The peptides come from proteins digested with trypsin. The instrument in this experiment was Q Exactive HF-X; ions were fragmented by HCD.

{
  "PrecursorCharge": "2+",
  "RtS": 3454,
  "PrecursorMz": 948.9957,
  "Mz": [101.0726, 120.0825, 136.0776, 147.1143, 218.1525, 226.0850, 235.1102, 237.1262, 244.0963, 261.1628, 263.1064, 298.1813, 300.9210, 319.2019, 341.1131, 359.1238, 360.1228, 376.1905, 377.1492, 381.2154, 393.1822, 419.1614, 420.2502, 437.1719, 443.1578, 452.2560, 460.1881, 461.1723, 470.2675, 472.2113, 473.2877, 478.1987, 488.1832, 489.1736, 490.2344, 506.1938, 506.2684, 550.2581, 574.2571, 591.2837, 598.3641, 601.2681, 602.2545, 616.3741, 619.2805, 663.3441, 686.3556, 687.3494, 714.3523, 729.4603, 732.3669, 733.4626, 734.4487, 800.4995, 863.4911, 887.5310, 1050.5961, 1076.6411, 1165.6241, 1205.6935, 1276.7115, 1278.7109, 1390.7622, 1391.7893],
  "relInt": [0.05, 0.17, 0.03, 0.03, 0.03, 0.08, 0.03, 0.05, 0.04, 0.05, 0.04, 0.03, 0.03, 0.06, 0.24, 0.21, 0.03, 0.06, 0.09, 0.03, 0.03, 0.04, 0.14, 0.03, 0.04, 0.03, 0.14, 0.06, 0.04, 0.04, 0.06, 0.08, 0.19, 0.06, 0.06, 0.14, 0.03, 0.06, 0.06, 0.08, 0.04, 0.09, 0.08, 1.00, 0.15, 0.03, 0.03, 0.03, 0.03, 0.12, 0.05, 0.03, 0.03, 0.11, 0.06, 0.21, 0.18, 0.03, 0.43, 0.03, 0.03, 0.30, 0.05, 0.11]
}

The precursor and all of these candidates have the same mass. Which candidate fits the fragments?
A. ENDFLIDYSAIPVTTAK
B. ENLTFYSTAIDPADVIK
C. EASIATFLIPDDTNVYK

Chosen: A (ENDFLIDYSAIPVTTAK).

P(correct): 0.99
Annotated peaks:
* 616.3741 = y6
* 1165.6241 = y11
* 1278.7109 = y12
* 341.1131 = b3-H2O
* 359.1238 = b3
* 887.5310 = y9
* 488.1832 = b4-H2O
* 1050.5961 = y10
* 120.0825 = imm F
* 619.2805 = b5
* 506.1938 = b4
* 420.2502 = y4
* 729.4603 = y7
* 1391.7893 = y13
* 800.4995 = y8
* 601.2681 = b5-H2O
* 377.1492 = internal-NDF
* 478.1987 = a4
* 591.2837 = a5
* 226.0850 = b2-H2O
* 602.2545 = b5-NH3
* 376.1905 = internal-DFL
* 319.2019 = y3
* 490.2344 = internal-NDFL
* 261.1628 = internal-FL
* 732.3669 = b6
* 470.2675 = internal-PVTTA
* 263.1064 = internal-DF
* 598.3641 = y6-H2O
* 244.0963 = b2
* 437.1719 = internal-DYSA
* 235.1102 = internal-DF-CO
* 218.1525 = y2
* 714.3523 = b6-H2O
* 136.0776 = imm Y
* 147.1143 = y1
* 298.1813 = internal-PVT